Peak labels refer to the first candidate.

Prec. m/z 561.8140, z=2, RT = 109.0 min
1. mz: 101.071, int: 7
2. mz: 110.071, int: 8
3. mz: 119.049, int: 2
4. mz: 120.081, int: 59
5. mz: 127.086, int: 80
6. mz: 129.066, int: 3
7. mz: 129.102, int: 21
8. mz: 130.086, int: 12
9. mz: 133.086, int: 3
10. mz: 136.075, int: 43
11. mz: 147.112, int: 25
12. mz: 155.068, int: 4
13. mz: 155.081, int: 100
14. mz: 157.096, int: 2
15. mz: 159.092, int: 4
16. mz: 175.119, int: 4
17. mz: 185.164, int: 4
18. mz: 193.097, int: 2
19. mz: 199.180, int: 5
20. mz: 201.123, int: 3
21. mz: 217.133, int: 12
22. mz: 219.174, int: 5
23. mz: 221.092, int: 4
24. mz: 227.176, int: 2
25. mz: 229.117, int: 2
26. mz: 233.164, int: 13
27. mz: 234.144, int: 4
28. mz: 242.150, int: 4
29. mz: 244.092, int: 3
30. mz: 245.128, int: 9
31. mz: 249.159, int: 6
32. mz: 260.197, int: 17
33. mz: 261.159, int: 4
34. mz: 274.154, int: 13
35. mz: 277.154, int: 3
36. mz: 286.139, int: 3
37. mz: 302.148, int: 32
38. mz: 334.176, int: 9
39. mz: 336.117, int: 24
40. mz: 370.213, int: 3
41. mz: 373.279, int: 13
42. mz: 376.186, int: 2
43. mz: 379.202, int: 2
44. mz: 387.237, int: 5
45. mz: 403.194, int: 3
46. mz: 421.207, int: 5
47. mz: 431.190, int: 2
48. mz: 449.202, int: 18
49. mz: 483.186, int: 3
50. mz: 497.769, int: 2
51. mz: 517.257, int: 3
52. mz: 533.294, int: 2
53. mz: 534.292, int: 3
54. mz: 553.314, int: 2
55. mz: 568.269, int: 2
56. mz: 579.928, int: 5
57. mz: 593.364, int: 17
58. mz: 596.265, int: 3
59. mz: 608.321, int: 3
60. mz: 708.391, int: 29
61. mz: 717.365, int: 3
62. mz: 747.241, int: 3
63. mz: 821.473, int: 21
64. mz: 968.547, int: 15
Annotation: no ion series assigned
ID: no reliable match
Neutral mass: 1121.613 Da

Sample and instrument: Digestion: trypsin. Acquisition details: instrument Q Exactive, fragmentation HCD.